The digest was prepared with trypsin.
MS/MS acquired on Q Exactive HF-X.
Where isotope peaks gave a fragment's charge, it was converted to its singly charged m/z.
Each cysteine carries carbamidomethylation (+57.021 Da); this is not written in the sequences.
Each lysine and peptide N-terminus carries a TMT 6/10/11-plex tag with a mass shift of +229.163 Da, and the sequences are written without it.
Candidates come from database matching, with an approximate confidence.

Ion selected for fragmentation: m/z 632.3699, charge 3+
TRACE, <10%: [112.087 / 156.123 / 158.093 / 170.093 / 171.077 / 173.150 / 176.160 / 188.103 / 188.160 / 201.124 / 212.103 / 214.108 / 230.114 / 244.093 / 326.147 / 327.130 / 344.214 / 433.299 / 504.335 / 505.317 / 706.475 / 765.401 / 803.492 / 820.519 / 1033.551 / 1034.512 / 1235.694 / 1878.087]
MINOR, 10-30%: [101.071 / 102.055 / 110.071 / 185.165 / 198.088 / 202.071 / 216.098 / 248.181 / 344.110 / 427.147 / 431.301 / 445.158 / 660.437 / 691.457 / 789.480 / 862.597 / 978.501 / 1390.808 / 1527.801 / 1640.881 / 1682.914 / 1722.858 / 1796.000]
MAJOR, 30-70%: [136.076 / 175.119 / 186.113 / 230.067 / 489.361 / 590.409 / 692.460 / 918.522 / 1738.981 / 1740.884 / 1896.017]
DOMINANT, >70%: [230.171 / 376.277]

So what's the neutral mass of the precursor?
It comes to 1894.088 Da, via (m/z − 1.00728) × 3.

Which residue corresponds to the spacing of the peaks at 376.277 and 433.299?
Measured gap 57.022 versus residue mass 57.021: a match to glycine (G).

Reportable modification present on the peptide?
Modifications to report: none.

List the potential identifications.
1. NQGNLYDKAGK - 0.99

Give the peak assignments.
[(376.277, "y1"), (433.299, "y2"), (504.335, "y3"), (431.301, "y4^2"), (344.214, "b1"), (1034.512, "b7"), (101.071, "Q immonium"), (136.076, "Y immonium"), (230.171, "cleaved tag")]